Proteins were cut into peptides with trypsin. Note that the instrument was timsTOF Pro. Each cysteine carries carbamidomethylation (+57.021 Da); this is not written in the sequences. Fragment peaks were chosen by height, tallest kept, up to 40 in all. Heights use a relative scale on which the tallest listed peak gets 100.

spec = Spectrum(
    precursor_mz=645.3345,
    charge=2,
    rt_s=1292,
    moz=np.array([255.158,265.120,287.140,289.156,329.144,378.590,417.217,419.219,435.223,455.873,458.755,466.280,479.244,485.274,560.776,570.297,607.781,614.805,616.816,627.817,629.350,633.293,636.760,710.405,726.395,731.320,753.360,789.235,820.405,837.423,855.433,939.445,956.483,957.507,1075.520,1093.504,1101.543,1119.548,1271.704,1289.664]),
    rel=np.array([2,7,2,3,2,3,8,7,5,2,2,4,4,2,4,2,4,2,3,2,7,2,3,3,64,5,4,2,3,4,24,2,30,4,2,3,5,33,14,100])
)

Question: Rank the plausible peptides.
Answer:
- GLYTEPYYKR | 99%

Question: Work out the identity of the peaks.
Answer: 265.120: internal-YT, 417.217: b4-H2O+, 419.219: y6-H2O++, 435.223: b4+, 466.280: y3+, 616.816: y9++, 629.350: y4+, 726.395: y5+, 837.423: y6-H2O+, 855.433: y6+, 939.445: y7-NH3+, 956.483: y7+, 1101.543: y8-H2O+, 1119.548: y8+